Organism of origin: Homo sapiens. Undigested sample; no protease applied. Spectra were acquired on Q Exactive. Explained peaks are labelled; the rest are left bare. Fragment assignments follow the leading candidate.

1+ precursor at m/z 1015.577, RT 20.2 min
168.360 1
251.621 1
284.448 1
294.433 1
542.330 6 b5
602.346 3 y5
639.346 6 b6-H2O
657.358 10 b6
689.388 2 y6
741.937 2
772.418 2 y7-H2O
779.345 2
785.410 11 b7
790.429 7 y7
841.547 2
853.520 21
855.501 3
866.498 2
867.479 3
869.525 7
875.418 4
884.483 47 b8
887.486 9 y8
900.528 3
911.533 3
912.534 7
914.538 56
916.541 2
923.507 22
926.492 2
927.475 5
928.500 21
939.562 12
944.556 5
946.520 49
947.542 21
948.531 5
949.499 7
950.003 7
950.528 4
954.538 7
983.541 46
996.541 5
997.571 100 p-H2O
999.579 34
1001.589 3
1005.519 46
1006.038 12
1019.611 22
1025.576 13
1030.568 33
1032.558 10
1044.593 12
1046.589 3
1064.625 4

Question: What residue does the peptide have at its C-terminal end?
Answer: That is leucine or isoleucine (L/I).

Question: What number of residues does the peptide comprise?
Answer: A total of 9 residues.

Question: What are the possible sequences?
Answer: KPTSKDQVL
How sure: 0.99

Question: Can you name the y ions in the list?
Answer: y5, y6, y7 and y8.

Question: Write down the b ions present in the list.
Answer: b5, b6, b7 and b8.

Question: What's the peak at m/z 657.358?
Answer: The ion at m/z 657.358 is b6, corresponding to the first 6 residues (KPTSKD), charge 1+.